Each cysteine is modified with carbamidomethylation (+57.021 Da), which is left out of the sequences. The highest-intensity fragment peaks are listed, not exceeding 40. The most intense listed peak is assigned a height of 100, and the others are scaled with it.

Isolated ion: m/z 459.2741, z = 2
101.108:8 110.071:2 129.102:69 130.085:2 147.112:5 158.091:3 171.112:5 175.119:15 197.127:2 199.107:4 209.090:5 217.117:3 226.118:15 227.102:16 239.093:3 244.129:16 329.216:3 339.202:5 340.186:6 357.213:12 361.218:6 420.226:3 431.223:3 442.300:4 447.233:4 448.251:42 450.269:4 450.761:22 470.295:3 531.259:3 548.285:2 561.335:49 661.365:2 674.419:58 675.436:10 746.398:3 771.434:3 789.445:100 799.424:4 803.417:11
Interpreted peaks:
175.12	y1 +R
361.22	y3 +SV
448.25	y4 +S
561.34	y5 +I
674.42	y6 +I
789.45	y7 +D
244.13	b2 +KD
357.21	b3 +I
470.30	b4 +I
158.09	y1-17
431.22	y4-17
771.43	y7-18
226.12	b2-18
227.10	b2-17
339.20	b3-18
340.19	b3-17
101.11	a1
329.22	a3
442.30	a4
450.27	precursor-18^2
450.76	precursor-17^2
Candidates, best first: {"KDIISSVR": "very strong, 99%"}
PTMs: none; Elemental formula: C39H72N12O13; Precursor mass error: -0.6 ppm; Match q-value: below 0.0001; Neutral mass: 916.534 Da; Order taken from the database: S6-V7

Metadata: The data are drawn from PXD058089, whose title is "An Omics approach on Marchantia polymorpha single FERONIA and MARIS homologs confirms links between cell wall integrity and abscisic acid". The sample originates from Marchantia polymorpha. The sample: run type: fraction series; material: thallus with rhizoids; pooled conditions: Tak-1, Tak-2, Mpfer-1, Mpmri-1; extract: strong cation exchange fractionation; fraction: SCX fraction 8. Peptides were generated by digestion with trypsin. The instrument was Q Exactive Plus, and the fragmentation method was HCD.